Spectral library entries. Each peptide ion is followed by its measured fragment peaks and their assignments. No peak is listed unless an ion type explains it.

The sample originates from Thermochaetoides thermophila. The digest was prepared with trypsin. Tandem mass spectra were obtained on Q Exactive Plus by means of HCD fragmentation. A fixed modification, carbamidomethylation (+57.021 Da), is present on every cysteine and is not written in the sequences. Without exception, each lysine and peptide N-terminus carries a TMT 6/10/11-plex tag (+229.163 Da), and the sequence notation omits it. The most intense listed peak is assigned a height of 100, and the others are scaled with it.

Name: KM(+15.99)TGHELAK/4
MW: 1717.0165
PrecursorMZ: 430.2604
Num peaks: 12
102.055 11 E immonium
110.071 29 H immonium
230.170 23 whole tag
343.867 8 b_5+++
376.275 42 y_1
386.882 9 b_6+++
414.263 7 precursor-CH4SO++++
446.769 26 b_4++
447.311 100 y_2
515.298 35 b_5++
560.396 40 y_3
579.820 12 b_6++
How sure: 0.99

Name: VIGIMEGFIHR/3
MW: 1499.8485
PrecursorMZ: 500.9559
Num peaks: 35
102.055 4 E immonium
104.053 24 M immonium
110.071 6 H immonium
120.081 10 F immonium
156.592 2 y_2++
175.119 17 y_1
213.134 2 y_3++
230.170 5 whole tag
233.095 5 int ME-CO
261.090 5 int ME
286.668 2 y_4++
295.151 7 y_2-NH3
301.243 6 a_1
312.177 16 y_2
315.179 4 y_5++
318.111 2 int MEG
329.238 14 b_1
370.695 7 y_6-H2O++
408.234 2 y_3-NH3
425.261 16 y_3
442.322 11 b_2
445.219 2 y_7++
499.343 100 b_3
572.329 11 y_4
584.432 22 a_4
612.326 4 y_5-NH3
612.427 85 b_4
629.351 61 y_5
715.470 2 a_5
740.383 10 y_6-H2O
743.468 22 b_5
758.393 50 y_6
872.510 4 b_6
889.434 20 y_7
929.531 7 b_7
How sure: 0.99

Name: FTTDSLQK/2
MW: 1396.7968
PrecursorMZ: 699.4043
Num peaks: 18
230.170 100 whole tag
349.242 18 a_1
376.274 39 y_1
377.237 36 b_1
478.285 20 b_2
504.332 26 y_2
579.333 11 b_3
617.419 13 y_3
690.398 22 precursor-H2O++
690.898 24 precursor-H2O++ isotope
694.359 83 b_4
704.449 74 y_4
781.391 26 b_5
819.475 18 y_5
894.474 24 b_6
920.522 29 y_6
1021.570 47 y_7
1022.540 34 b_7
How sure: 0.99

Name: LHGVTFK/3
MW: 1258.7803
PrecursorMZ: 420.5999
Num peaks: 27
110.071 20 H immonium
120.081 12 F immonium
157.097 3 int GV
230.170 32 whole tag
240.660 100 b_2++
262.175 3 y_2++
269.170 65 b_3++
315.258 15 a_1
318.704 6 b_4++
343.253 41 b_1
360.223 13 b_5-H2O++
369.227 3 b_5++
376.275 77 y_1
414.596 2 precursor-H2O+++
452.317 8 a_2
480.312 28 b_2
509.339 5 a_3
523.343 74 y_2
537.333 79 b_3
606.381 6 y_3-H2O
608.407 8 a_4
624.391 84 y_3
636.402 9 b_4
719.439 3 b_5-H2O
723.460 5 y_4
737.450 2 b_5
780.481 4 y_5
How sure: 0.99

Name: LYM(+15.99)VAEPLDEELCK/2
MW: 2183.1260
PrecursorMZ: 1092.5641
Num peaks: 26
230.169 29 whole tag
315.258 10 a_1
343.254 14 b_1
376.275 11 y_1
478.322 10 a_2
506.316 11 b_2
536.304 7 y_2
589.355 8 b_3-CH4SO
649.387 7 y_3
653.353 9 b_3
688.425 9 b_4-CH4SO
752.419 6 b_4
759.459 8 b_5-CH4SO
778.433 5 y_4
823.461 6 b_5
888.501 21 b_6-CH4SO
907.473 13 y_5
952.504 12 b_6
1022.498 7 y_6
1060.569 100 precursor-CH4SO++
1083.575 3 precursor-H2O++
1213.660 4 b_9-CH4SO
1232.636 33 y_8
1361.662 4 y_9
1432.711 13 y_10
1531.789 5 y_11
How sure: 0.99

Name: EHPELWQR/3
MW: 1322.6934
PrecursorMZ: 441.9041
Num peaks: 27
110.071 36 H immonium
158.092 4 y_1-NH3
159.091 11 W immonium
175.118 21 y_1
199.107 28 int PE-CO
227.102 30 int PE
230.170 23 whole tag
248.639 8 b_2++
286.150 10 y_2-NH3
303.176 12 y_2
315.144 4 int WQ
331.217 24 a_1
340.185 7 int PEL
359.212 96 b_1
361.686 14 b_4++
405.715 4 y_6-H2O++
414.720 14 y_6++
468.275 43 a_2
472.229 7 y_3-NH3
489.255 39 y_3
496.270 100 b_2
585.311 5 y_4-NH3
602.339 84 y_4
713.372 16 y_5-H2O
722.365 6 b_4
731.382 71 y_5
828.435 24 y_6
How sure: 0.99